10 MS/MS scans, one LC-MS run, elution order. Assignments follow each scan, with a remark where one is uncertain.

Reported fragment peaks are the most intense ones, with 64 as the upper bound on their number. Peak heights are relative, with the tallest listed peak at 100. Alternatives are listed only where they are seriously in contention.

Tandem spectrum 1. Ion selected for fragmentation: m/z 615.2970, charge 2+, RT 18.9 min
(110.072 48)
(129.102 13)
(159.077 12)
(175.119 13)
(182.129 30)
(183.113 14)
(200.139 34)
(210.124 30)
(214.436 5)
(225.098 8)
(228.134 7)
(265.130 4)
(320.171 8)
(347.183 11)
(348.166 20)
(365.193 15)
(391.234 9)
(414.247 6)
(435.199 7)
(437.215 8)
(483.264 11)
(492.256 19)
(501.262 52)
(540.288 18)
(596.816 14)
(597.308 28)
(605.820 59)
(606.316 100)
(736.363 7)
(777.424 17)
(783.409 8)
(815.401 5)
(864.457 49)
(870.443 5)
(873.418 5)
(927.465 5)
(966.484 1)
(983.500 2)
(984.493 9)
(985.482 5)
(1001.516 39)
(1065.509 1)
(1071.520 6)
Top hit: SASGGSTAAGPGPGR
Reliability: 0.90
Competing matches: none
Molecular formula: C48H80N18O20; Theoretical neutral mass: 1228.5796 Da; Precursor error: -0.1 ppm; Bond coverage: 8 of 14; Order not fixed by the main ion series: S1-A2, T7-A9, P11-G14
Fragment ions: y6 540.29 | y1 175.12 | b2 159.08 | y5 483.26 | y12 984.49 | y9 783.41 | y13 1071.52 | y10 870.44 | y11 927.47 | y12-H2O 966.48

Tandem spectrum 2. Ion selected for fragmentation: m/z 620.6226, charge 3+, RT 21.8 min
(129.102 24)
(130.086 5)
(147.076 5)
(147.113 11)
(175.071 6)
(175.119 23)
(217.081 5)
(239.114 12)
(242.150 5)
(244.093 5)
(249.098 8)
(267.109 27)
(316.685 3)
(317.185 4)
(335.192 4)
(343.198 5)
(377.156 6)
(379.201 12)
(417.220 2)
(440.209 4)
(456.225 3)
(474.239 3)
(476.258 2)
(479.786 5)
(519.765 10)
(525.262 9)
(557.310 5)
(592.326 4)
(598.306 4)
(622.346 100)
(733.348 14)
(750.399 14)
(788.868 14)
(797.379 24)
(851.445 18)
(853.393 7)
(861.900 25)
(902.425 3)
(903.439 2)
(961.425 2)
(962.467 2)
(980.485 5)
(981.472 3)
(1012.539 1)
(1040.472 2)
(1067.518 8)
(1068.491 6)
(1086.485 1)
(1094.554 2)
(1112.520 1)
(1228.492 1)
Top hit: HEQSGGPEHGPDRGPFR
Reliability: 0.90
Competing matches: none
Molecular formula: C78H114N28O26; Theoretical neutral mass: 1858.8459 Da; Precursor error: +0.0 ppm; Bond coverage: 7 of 16; Species: Mus musculus; Order not fixed by the main ion series: S4-E8, H9-D12, G14-F16
Fragment ions: b2 267.11 | y16^2 861.90 | y15^2 797.38 | y1 175.12 | y14^2 733.35 | y15-NH3^2 788.87 | a2 239.11 | y9^2 519.77 | b2-H2O 249.10 | y16-NH3^2 853.39 | b3-H2O 377.16 | y5^2 316.69 | y4 476.26 | b12 1228.49
Further peaks fit a co-eluting peptide: SSSETASSGLTSK (2+), giving y1 147.11 | b2 175.07 | y3 335.19 | y6 592.33 | y8 750.40 | y9 851.45 | y10 980.49 | y11 1067.52

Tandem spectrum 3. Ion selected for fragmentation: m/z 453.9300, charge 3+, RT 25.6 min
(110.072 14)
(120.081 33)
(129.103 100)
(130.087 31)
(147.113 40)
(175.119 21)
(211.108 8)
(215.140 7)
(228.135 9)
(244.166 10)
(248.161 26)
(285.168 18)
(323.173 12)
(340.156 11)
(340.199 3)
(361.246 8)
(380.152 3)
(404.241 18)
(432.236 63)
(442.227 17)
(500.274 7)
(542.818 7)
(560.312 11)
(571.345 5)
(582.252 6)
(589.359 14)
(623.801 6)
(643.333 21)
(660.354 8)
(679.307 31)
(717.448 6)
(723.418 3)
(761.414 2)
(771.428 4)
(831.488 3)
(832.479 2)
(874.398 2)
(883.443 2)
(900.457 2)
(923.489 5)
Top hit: RQFPNKEVLTK
Reliability: 0.99
Competing matches: none
Molecular formula: C61H102N18O17; Theoretical neutral mass: 1358.7670 Da; Precursor error: +0.8 ppm; Bond coverage: 8 of 10; Species: Mus musculus; Order not fixed by the main ion series: R1-Q2, E7-V8
Fragment ions: y1-H2O 129.10 | b3 432.24 | y1 147.11 | immonium F 120.08 | y1-NH3 130.09 | y2 248.16 | b5 643.33 | a3 404.24 | b2 285.17 | b7-NH3^2 442.23 | y5 589.36 | y3 361.25 | b8^2 500.27 | internal LT 215.14 | y6 717.45 | y5-H2O 571.35 | b6 771.43 | internal PNK 340.20 | y7 831.49 | b7-NH3 883.44

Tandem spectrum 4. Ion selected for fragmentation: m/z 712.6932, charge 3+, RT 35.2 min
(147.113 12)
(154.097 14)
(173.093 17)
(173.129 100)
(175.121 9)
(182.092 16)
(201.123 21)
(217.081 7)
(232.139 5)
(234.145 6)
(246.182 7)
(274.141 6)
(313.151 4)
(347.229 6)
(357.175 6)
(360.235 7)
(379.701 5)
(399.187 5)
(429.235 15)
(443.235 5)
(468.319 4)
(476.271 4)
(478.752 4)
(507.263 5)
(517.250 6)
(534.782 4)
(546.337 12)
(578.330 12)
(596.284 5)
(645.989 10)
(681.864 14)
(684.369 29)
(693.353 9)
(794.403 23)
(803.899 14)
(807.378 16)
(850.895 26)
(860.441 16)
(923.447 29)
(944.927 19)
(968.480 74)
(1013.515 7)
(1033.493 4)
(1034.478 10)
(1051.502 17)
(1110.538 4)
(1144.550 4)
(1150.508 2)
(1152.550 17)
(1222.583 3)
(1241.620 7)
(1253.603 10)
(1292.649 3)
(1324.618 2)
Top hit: SISEIEDHNRQLTHELSK
Reliability: 0.90
Competing matches: none
Molecular formula: C89H146N28O33; Theoretical neutral mass: 2135.0607 Da; Precursor error: -1.4 ppm; Bond coverage: 8 of 17; Species: Mus musculus; Order not fixed by the main ion series: S1-I2, S3-E4, E6-D7, H8-H14
Fragment ions: a2 173.13 | y16^2 968.48 | b2 201.12 | y14^2 860.44 | y13^2 803.90 | y11^2 681.86 | y1 147.11 | y16^3 645.99 | y2 234.15 | y3 347.23 | b4-H2O 399.19 | y4 476.27
Further peaks fit a co-eluting peptide: TATTQETDGFQVK (2+), giving b2 173.09 | y2 246.18 | b3 274.14 | y5 578.33 | y6 693.35 | y7 794.40 | y8 923.45 | y9 1051.50 | y10 1152.55 | y11 1253.60

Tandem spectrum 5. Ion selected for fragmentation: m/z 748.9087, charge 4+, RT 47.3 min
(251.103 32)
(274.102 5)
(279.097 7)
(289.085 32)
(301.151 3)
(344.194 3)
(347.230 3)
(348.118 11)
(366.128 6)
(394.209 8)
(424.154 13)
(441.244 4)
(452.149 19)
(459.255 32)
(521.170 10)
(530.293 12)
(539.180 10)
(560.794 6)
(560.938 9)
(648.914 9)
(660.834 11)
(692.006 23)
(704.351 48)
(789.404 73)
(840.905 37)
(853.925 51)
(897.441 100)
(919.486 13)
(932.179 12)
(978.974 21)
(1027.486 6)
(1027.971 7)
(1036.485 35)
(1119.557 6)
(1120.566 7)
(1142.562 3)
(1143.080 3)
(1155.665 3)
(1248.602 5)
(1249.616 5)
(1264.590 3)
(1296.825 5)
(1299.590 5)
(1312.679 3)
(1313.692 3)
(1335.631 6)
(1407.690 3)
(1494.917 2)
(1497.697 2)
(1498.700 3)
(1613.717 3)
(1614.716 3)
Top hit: AQTSTDSAPRAPPSMPTPSSLKKPLVLSK
Reliability: 0.60
Competing matches: other (confidence 0.40)
Fragment ions: b18^2 897.44 | y12^2 648.91 | y12 1296.83 | y3 347.23 | b15 1498.70 | b3 301.15 | y14 1494.92

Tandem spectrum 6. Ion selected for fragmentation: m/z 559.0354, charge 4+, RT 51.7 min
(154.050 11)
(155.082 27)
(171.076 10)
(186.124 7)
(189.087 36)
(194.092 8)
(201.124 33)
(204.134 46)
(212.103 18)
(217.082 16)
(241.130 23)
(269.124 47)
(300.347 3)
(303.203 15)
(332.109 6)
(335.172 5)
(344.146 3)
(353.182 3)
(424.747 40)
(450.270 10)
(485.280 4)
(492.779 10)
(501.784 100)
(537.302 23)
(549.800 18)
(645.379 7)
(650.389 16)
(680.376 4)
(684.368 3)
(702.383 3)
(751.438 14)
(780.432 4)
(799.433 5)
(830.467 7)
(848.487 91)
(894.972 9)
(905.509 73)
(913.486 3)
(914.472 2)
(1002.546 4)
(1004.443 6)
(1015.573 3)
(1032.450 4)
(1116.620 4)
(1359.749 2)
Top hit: SEDLDNSIDKTEAGIKELQK
Reliability: 0.90
Competing matches: none
Molecular formula: C93H157N25O38; Theoretical neutral mass: 2232.1121 Da; Precursor error: +0.2 ppm; Bond coverage: 7 of 19; Species: Mus musculus; Order not fixed by the main ion series: S1-E2, D5-N6, S7-I8, D9-K10, E12-K20
Fragment ions: a2 189.09 | b2 217.08 | y16^2 894.97 | b3 332.11 | y14^2 780.43 | y12^2 680.38 | y10 1116.62 | y9 1015.57 | y12 1359.75
Further peaks fit a co-eluting peptide: GGPGPTLSFVGK (2+), giving y2 204.13 | b3 212.10 | b4 269.12 | y3 303.20 | y4 450.27 | y5 537.30 | y6 650.39 | y7 751.44 | y8 848.49 | y9 905.51

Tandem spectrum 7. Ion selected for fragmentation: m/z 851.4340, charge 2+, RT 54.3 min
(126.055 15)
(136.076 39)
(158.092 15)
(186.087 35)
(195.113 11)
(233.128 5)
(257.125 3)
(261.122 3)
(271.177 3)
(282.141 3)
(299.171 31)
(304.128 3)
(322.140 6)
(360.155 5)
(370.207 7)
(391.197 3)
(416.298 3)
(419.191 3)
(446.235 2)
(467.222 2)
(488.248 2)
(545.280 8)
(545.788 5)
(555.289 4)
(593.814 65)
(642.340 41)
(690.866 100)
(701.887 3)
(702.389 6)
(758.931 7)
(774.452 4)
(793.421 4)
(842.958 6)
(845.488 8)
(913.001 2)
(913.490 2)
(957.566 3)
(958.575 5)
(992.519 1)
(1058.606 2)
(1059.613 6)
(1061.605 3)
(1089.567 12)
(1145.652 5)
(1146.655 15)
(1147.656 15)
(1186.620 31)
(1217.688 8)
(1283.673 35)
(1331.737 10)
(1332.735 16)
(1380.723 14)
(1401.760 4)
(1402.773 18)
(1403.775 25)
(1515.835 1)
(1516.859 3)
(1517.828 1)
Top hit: SAYPPPPQAYALSSPR
Reliability: 0.90
Competing matches: none
Molecular formula: C78H116N20O23; Theoretical neutral mass: 1700.8522 Da; Precursor error: +0.7 ppm; Bond coverage: 7 of 15; Species: Mus musculus; Order not fixed by the main ion series: S1-Y3, Q8-A9, Y10-L12, S13-R16
Fragment ions: y13^2 690.87 | y11^2 593.81 | y12^2 642.34 | immonium Y 136.08 | y12 1283.67 | y11 1186.62 | y1-NH3 158.09 | y13 1380.72 | y10 1089.57 | internal PP 195.11 | b3 322.14 | internal YP-CO 233.13 | y7 793.42 | b4 419.19 | b3-H2O 304.13 | internal YP 261.12 | a4 391.20 | y4 446.24 | y9-NH3^2 488.25 | y9 992.52

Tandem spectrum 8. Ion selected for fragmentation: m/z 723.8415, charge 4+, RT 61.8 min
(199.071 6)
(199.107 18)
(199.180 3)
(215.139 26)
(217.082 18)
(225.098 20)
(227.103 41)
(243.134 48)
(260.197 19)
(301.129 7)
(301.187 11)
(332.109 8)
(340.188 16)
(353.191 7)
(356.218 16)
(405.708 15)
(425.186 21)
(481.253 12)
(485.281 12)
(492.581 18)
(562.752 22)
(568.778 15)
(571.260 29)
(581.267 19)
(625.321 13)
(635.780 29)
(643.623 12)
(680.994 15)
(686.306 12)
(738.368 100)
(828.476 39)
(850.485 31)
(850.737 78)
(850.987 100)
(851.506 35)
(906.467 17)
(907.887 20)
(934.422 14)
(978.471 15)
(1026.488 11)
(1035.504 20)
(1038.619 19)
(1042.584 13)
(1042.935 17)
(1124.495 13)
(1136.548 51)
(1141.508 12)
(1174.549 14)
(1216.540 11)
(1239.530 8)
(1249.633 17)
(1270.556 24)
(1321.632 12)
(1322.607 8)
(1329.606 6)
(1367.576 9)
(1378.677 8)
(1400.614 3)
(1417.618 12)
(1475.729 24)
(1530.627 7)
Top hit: KSHQLTDSEDEFPEITEEMEKEIK
Reliability: 0.99
Competing matches: none
Molecular formula: C123H194N30O48S; Theoretical neutral mass: 2891.3382 Da; Precursor error: -0.5 ppm; Bond coverage: 13 of 23; Species: Mus musculus; Order not fixed by the main ion series: K1-H3, L5-D7, S8-E9, E18-E22, I23-K24
Fragment ions: y12^2 738.37 | y9 1136.55 | b11^2 635.78 | b10^2 571.26 | y12 1475.73 | b11 1270.56 | b10-NH3^2 562.75 | y8 1035.50 | y2 260.20 | y12^3 492.58 | b2-NH3 199.11 | y10 1249.63 | y7 906.47 | internal PEI 340.19 | y9^2 568.78 | b7^2 405.71 | y10^2 625.32 | b10-NH3 1124.50 | b10 1141.51 | b12 1417.62 | b4 481.25 | b9 1026.49 | internal DSE 332.11 | y11 1378.68 | b3 353.19
Further peaks fit a co-eluting peptide: IELFHYQDGAFHMQYDR (3+), giving b2 243.13 | b3 356.22 | y4 581.27 | b10 1174.55 | y11 1367.58

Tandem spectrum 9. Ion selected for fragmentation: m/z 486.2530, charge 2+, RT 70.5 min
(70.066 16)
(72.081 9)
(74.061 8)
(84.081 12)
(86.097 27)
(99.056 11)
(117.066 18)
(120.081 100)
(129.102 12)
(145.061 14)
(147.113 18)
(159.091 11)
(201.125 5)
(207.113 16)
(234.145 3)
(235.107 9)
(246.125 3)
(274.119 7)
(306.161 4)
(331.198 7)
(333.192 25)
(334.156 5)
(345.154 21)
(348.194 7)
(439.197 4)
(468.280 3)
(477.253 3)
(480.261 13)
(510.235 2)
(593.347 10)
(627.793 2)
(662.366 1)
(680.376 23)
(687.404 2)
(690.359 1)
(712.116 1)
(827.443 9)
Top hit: GSFSLFWK
Reliability: 0.99
Competing matches: none
Molecular formula: C49H66N10O11; Theoretical neutral mass: 970.4913 Da; Precursor error: +0.2 ppm; Bond coverage: 6 of 7; Species: Mus musculus; Order not fixed by the main ion series: G1-S2
Fragment ions: immonium F 120.08 | immonium L/I 86.10 | y2 333.19 | y5 680.38 | a2 117.07 | y1 147.11 | internal SF-CO 207.11 | b2 145.06 | y3 480.26 | y1-H2O 129.10 | immonium K-NH3 84.08 | immonium W 159.09 | y4 593.35 | internal SF 235.11 | y6 827.44 | b3-H2O 274.12 | internal FSL 348.19 | internal FW 334.16 | internal SL 201.13 | internal FW-CO 306.16 | precursor-H2O^2 477.25 | y5-H2O 662.37

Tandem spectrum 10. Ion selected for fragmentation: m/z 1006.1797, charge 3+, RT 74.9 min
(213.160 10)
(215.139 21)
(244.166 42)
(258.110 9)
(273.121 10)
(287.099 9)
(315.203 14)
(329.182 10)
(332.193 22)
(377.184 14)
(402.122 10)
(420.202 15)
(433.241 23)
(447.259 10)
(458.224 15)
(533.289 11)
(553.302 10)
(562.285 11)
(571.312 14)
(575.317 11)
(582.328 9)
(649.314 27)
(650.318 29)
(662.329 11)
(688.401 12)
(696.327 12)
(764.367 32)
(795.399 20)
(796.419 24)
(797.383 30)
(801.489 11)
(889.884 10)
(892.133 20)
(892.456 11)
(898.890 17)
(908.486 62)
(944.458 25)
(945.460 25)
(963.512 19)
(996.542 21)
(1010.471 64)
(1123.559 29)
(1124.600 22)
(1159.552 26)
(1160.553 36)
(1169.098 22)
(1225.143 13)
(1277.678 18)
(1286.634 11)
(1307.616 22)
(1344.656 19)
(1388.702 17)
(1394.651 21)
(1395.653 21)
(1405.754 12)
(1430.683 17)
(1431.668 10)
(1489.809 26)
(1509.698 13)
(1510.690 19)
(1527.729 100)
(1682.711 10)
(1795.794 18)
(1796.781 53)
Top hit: VLTSEQHIPVSANLPSGYLGYQELGMGR
Reliability: 0.90
Competing matches: none
Molecular formula: C133H210N36O42S; Theoretical neutral mass: 3015.5124 Da; Precursor error: +1.6 ppm; Bond coverage: 11 of 27; Species: Mus musculus; Order not fixed by the main ion series: V1-L2, T3-H7, P9-L14, S16-G17, G20-Q22, G25-R28
Fragment ions: y14 1527.73 | y9 1010.47 | b8 908.49 | y14^2 764.37 | y10 1123.56 | b14 1489.81 | b22-H2O^2 1169.10 | b7 795.40 | y14-NH3 1510.69 | y13 1430.68 | y4 420.20 | y6 662.33 | y10^2 562.29 | y11 1286.63 | y5 533.29 | b2 213.16 | internal SAN 273.12 | internal PVSANL 582.33

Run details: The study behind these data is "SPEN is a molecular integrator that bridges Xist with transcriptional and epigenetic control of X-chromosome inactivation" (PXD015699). The sample was sourced from Mus musculus. Peptides were produced with trypsin as the protease. Spectra from Q Exactive HF-X, fragmentation method HCD.